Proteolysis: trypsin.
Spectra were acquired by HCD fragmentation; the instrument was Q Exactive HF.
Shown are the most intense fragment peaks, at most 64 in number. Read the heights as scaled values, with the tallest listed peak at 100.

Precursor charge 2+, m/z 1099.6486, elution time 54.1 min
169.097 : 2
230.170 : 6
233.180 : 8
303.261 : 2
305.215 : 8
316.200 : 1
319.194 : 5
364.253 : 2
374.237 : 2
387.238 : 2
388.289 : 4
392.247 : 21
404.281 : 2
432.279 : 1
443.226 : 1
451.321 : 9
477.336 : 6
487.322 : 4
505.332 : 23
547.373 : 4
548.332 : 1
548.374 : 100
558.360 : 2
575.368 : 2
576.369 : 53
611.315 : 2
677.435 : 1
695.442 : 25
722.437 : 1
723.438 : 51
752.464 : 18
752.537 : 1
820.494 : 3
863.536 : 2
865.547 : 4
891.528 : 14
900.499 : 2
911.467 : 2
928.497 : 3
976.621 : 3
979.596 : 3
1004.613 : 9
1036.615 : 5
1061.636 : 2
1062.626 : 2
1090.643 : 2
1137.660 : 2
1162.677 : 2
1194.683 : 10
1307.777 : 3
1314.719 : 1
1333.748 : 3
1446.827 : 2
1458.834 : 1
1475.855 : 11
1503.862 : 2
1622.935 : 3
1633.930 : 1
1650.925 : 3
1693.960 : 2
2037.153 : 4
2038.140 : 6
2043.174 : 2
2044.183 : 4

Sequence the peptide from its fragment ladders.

From precursor m/z 1099.6486 and charge 2+, the neutral mass comes to 2197.283 Da.

Here is the y series, read from the C-terminus and starting from water plus a proton (19.018):
y1 451.321: +432.303 = K(+304.21)
y2 548.374: +97.053 = P
y3 695.442: +147.068 = F
y4 752.464: +57.022 = G
y5 865.547: +113.083 = L/I
y6 979.596: +114.049 = N
y7 1036.615: +57.019 = G
y8 1137.660: +101.045 = T
y9 1194.683: +57.023 = G
y10 1307.777: +113.094 = L/I
y12 1475.855: +168.078 = possibly A + P (order not shown)
y13 1622.935: +147.080 = F
y14 1693.960: +71.025 = A
Difference between MH+ and the last y ion: 504.33 = possibly L/I + S, or T + V, after taking off the terminal +304.21 (order not shown)

b ions, from the N-terminus, starting at a proton (1.007):
b1 392.247: +391.240 = S with the terminal +304.21
b2 505.332: +113.085 = L/I
b3 576.369: +71.037 = A
b4 723.438: +147.069 = F
b5 820.494: +97.056 = P
b6 891.528: +71.034 = A
b7 1004.613: +113.085 = L/I
b8 1061.636: +57.023 = G
b9 1162.677: +101.041 = T
b11 1333.748: +171.071 = possibly G + N (order not shown)
b12 1446.827: +113.079 = L/I
b13 1503.862: +57.035 = G
b14 1650.925: +147.063 = F
Going from the last b ion to the whole peptide (MH+ minus water): 529.35 = possibly K(+304.21) + P (order not shown)

Calculated mass 2197.276 Da; matched peptide [+304.2071]-SIAFPAIGTGNLGFPK[+304.2071]. The mass differences alone cannot distinguish L from I.

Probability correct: 99%
Interpreted peaks:
| m/z | ion |
|---|---|
| 451.321 | y1 |
| 548.374 | y2 |
| 695.442 | y3 |
| 752.464 | y4 |
| 865.547 | y5 |
| 979.596 | y6 |
| 1036.615 | y7 |
| 1137.660 | y8 |
| 1194.683 | y9 |
| 1307.777 | y10 |
| 1475.855 | y12 |
| 1622.935 | y13 |
| 1693.960 | y14 |
| 392.247 | b1 |
| 505.332 | b2 |
| 576.369 | b3 |
| 723.438 | b4 |
| 820.494 | b5 |
| 891.528 | b6 |
| 1004.613 | b7 |
| 1061.636 | b8 |
| 1162.677 | b9 |
| 1333.748 | b11 |
| 1446.827 | b12 |
| 1503.862 | b13 |
| 1650.925 | b14 |
| 677.435 | y3-H2O |
| 1458.834 | y12-NH3 |
| 487.322 | b2-H2O |
| 558.360 | b3-H2O |
| 364.253 | a1 |
| 477.336 | a2 |
| 863.536 | a6 |
| 976.621 | a7 |
| 1090.643 | p-H2O^2+ |
| 169.097 | int. PA |
| 305.215 | cleaved tag |